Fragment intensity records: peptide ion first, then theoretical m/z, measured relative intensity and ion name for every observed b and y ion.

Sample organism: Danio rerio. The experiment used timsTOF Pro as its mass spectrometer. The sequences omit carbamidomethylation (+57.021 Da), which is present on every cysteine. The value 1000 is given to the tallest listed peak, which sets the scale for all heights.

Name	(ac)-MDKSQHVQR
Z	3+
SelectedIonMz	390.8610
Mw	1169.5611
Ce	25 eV
Peak m/z,Int.,Annotation
209.094,28,b3²⁺
270.156,316,y4²⁺
303.178,187,y2
334.185,196,y5²⁺
377.701,178,y6²⁺
385.169,193,b6²⁺
402.246,460,y3
417.180,163,b3
441.749,433,y7²⁺
499.262,203,y8²⁺
504.212,126,b4
539.305,1000,y4
632.271,166,b5
667.363,574,y5
754.395,555,y6
769.330,28,b6

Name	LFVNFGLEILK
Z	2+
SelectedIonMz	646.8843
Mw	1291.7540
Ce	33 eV
Peak m/z,Int.,Annotation
260.197,581,y2
261.160,824,b2
360.228,122,b3
373.281,743,y3
474.271,406,b4
502.324,1000,y4
615.408,608,y5
621.340,446,b5
672.429,771,y6
819.497,595,y7
920.488,662,b8
933.540,595,y8
1032.609,122,y9
1033.572,297,b9
1179.677,406,y10

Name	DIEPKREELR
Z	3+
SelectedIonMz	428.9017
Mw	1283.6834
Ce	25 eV
Peak m/z,Int.,Annotation
229.118,107,b2
288.203,291,y2
351.698,107,y5²⁺
415.746,159,y6²⁺
417.246,85,y3
464.272,1000,y7²⁺
528.793,813,y8²⁺
546.288,173,y4
585.336,176,y9²⁺
702.389,33,y5
830.484,118,y6

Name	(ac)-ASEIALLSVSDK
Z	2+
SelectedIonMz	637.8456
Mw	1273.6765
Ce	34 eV
Peak m/z,Int.,Annotation
201.087,96,b2
262.140,132,y2
330.130,568,b3
349.172,294,y3
443.214,872,b4
448.240,214,y4
514.251,1000,b5
535.272,409,y5
627.335,155,b6
648.356,786,y6
740.419,59,b7
761.440,407,y7
832.477,557,y8
945.562,143,y9
1074.604,42,y10

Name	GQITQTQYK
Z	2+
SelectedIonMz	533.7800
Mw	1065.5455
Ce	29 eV
Peak m/z,Int.,Annotation
310.176,718,y2
400.219,408,b4
438.235,479,y3
539.282,958,y4
629.325,423,b6
667.341,479,y5
768.389,1000,y6
881.473,451,y7
920.447,479,b8

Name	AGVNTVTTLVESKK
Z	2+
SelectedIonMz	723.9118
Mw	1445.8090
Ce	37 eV
Peak m/z,Int.,Annotation
228.134,241,b3
275.208,264,y2
342.177,632,b4
362.240,1000,y3
443.225,448,b5
491.282,736,y4
542.293,460,b6
590.351,287,y5
643.341,103,b7
703.435,586,y6
744.389,103,b8
804.483,414,y7
905.530,621,y8
1004.599,356,y9
1105.646,253,y10
1219.689,138,y11

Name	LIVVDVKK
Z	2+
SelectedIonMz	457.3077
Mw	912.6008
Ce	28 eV
Peak m/z,Int.,Annotation
227.175,126,b2
275.208,276,y2
374.276,299,y3
489.303,356,y4
588.372,575,y5
687.440,1000,y6
800.524,287,y7

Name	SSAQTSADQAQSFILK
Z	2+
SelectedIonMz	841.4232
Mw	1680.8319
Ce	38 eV
Peak m/z,Int.,Annotation
246.108,855,b3
260.197,739,y2
373.281,652,y3
374.167,710,b4
475.215,681,b5
520.349,841,y4
562.247,725,b6
607.381,522,y5
633.284,551,b7
735.440,362,y6
748.311,652,b8
806.477,623,y7
876.369,145,b9
934.536,1000,y8
947.406,377,b10
1049.563,536,y9
1075.465,130,b11
1120.600,333,y10
1162.497,130,b12
1207.632,565,y11
1308.679,319,y12
1436.738,145,y13

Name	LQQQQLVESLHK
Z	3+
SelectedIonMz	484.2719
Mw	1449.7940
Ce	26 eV
Peak m/z,Int.,Annotation
242.150,755,b2
284.172,289,y2
356.703,300,y6²⁺
370.208,500,b3
397.256,500,y3
484.288,1000,y4
498.267,333,b4
541.304,589,y9²⁺
605.333,656,y10²⁺
613.330,722,y5
626.326,400,b5
712.399,344,y6
825.483,500,y7

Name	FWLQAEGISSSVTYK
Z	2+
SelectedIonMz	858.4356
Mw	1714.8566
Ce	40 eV
Peak m/z,Int.,Annotation
334.155,843,b2
411.224,326,y3
447.239,1000,b3
510.292,461,y4
575.298,405,b4
597.324,112,y5
646.335,607,b5
684.356,101,y6
771.388,832,y7
775.377,405,b6
832.399,405,b7
884.472,225,y8
941.494,483,y9
945.483,225,b8
1032.515,854,b9
1070.536,405,y10
1141.573,371,y11
1269.632,101,y12
1305.647,506,b12

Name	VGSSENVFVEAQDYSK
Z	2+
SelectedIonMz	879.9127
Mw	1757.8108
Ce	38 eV
Peak m/z,Int.,Annotation
234.145,180,y2
244.129,398,b3
331.161,353,b4
397.208,293,y3
460.204,444,b5
512.235,669,y4
574.247,1000,b6
640.294,278,y5
673.315,707,b7
711.331,511,y6
820.384,414,b8
840.373,917,y7
919.452,316,b9
939.442,436,y8
1048.495,68,b10
1086.510,346,y9
1119.532,203,b11
1185.579,203,y10
1362.617,83,b13

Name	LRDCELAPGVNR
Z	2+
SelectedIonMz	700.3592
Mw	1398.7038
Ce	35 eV
Peak m/z,Int.,Annotation
289.162,600,y2
385.219,810,b3
388.230,590,y3
445.252,370,y4
542.305,1000,y5
613.342,290,y6
674.293,440,b5
726.426,110,y7
787.377,370,b6
855.468,100,y8
858.414,550,b7
1012.488,90,b9
1015.499,370,y9
1130.526,100,y10

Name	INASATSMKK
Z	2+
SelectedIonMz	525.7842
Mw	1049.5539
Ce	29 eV
Peak m/z,Int.,Annotation
228.134,473,b2
275.208,312,y2
299.171,98,b3
406.248,848,y3
457.241,295,b5
493.280,393,y4
594.328,116,y5
665.365,241,y6
752.397,223,y7
823.434,1000,y8
904.456,348,b9
937.477,196,y9

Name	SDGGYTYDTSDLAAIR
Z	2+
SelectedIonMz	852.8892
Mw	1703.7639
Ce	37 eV
Peak m/z,Int.,Annotation
260.088,533,b3
288.203,67,y2
317.109,148,b4
359.240,215,y3
430.277,711,y4
480.173,1000,b5
543.361,81,y5
581.220,400,b6
658.388,148,y6
744.284,252,b7
745.420,370,y7
846.468,185,y8
859.310,193,b8
960.358,178,b9
961.495,711,y9
1124.558,74,y10
1162.417,96,b11
1225.606,148,y11
1388.669,519,y12